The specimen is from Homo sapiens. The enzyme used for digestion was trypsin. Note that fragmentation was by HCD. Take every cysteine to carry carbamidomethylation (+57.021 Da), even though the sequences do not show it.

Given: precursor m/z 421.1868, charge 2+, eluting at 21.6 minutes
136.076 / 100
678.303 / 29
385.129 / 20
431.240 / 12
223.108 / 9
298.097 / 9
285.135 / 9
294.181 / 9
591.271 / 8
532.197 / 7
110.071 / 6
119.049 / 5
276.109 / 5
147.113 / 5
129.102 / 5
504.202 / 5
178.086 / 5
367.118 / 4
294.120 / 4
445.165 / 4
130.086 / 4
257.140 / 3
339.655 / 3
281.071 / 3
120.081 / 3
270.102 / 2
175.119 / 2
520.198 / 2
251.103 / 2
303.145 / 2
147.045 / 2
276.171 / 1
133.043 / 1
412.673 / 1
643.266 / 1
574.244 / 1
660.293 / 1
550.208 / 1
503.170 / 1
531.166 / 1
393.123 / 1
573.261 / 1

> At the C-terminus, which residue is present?
Lysine, symbol K.

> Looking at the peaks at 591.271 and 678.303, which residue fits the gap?
They sit 87.032 apart, and that matches serine (S) (residue mass 87.032).

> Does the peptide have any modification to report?
No modifications to list.

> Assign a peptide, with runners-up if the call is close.
YSCHFK
Conf.: secure

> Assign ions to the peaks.
immonium H = 110.071, immonium F = 120.081, y1-H2O = 129.102, y1-NH3 = 130.086, immonium C(cam) = 133.043, immonium Y = 136.076, y1 = 147.113, a2 = 223.108, b2 = 251.103, internal-HF-CO = 257.140, internal-CH-CO = 270.102, y2-H2O = 276.171, internal-HF = 285.135, y2 = 294.181, internal-CH = 298.097, y5^2+ = 339.655, internal-SCH-H2O = 367.118, internal-SCH = 385.129, b3-H2O = 393.123, precursor-NH3^2+ = 412.673, y3 = 431.240, internal-CHF = 445.165, internal-SCHF = 532.197, y4-H2O = 573.261, y4-NH3 = 574.244, y4 = 591.271, y5-H2O = 660.293, y5 = 678.303

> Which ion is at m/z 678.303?
m/z 678.303 is identified as y5, representing the last 5 residues (SCHFK), charge 1+.

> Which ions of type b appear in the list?
b2.